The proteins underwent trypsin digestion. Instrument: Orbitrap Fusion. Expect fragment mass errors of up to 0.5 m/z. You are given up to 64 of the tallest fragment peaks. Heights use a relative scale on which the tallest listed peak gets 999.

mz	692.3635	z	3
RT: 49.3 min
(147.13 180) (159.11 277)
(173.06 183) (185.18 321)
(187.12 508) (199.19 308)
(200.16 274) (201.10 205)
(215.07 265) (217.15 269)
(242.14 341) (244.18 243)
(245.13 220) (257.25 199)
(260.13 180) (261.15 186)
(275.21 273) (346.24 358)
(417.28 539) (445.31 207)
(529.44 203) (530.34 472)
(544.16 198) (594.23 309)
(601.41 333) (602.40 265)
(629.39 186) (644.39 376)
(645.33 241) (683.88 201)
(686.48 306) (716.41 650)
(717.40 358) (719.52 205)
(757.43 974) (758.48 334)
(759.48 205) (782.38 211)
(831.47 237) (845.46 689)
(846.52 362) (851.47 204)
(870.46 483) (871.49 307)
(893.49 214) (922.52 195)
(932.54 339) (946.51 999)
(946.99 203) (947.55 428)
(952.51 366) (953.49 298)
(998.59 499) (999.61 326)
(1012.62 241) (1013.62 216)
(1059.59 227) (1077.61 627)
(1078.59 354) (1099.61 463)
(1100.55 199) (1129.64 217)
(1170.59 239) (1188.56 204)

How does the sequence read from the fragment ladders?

The neutral mass of the precursor (m/z 692.3635, 3+) is 2074.069 Da.

y series, C-terminal end first, starting from the mass of water plus a proton (19.018):
y1 147.13: +128.11 = K/Q
y? 275.21: +128.08 = possibly K/Q, or A + G (order not shown)
y? 346.24: +71.03 = A
y? 417.28: +71.04 = A
y? 530.34: +113.06 = L/I
y? 601.41: +71.07 = A
y? 716.41: +115.00 = D
y? 845.46: +129.05 = E
y? 946.51: +101.05 = T
y? 1077.61: +131.10 = M
Intact peptide (MH+) less the final y ion: 997.47 = unidentified residues

Here is the b series, read from the N-terminus and starting from a proton (1.007):
b? 529.44: +528.43 = unidentified residues
b? 644.39: +114.95 = D
b? 757.43: +113.04 = L/I
b? 870.46: +113.03 = L/I
b? 998.59: +128.13 = K/Q
b? 1129.64: +131.05 = M

The steps fix [528.43 Da]DLL(K/Q)MTEDALAA[128.08 Da](K/Q), where a mass stands for residues that they leave open. I and L are not distinguished.

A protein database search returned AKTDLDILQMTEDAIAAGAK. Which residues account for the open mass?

Gap 528.43 -> AKTDL (528.291)
Gap 128.08 -> GA (128.059)
Total: 2074.062 Da calculated, 2074.069 Da from the precursor.

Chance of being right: 0.99
Fragment annotation: [(946.51, "y_10"), (757.43, "b_7"), (845.46, "y_9"), (716.41, "y_8"), (1077.61, "y_11"), (417.28, "y_5"), (998.59, "b_9"), (870.46, "b_8"), (530.34, "y_6"), (644.39, "b_6"), (846.52, "y_9 isotope"), (717.40, "y_8 isotope"), (346.24, "y_4"), (1078.59, "y_11 isotope"), (758.48, "b_7 isotope"), (601.41, "y_7"), (999.61, "b_9 isotope"), (871.49, "b_8 isotope"), (686.48, "p-H2O 3+"), (275.21, "y_3"), (1129.64, "b_10"), (1188.56, "y_12-NH3"), (529.44, "b_5"), (147.13, "y_1")]